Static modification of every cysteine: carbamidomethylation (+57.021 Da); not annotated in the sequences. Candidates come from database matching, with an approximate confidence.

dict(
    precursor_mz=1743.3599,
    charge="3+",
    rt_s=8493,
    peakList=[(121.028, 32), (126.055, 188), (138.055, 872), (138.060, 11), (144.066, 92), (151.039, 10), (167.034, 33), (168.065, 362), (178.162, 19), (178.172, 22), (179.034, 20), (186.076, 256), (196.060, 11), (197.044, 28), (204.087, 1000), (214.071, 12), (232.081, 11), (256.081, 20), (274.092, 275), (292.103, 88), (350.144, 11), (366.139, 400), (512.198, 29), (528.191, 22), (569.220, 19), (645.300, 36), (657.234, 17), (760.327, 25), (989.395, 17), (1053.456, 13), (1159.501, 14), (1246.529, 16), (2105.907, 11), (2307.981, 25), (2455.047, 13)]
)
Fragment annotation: nothing assigned
Rank 1: no reliable match
Neutral mass: 5227.058 Da

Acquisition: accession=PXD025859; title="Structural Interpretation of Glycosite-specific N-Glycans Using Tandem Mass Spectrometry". Proteins reduced (DTT), alkylated (iodoacetamide), trypsin digested twice, desalted on C18/HLB; intact glycopeptides enriched by Oasis MAX and/or ZIC-HILIC in different orders; some treated with exoglycosidases; LC-MS/MS on Orbitrap Fusion Lumos with stepped collision energy. Conditions of this sample: organism: Mus musculus; material: brain; treatment: untreated; extract: C18 desalting, MAX then HILIC glycopeptide enrichment. Proteolysis: trypsin. MS/MS on Orbitrap Fusion Lumos, fragmentation by HCD.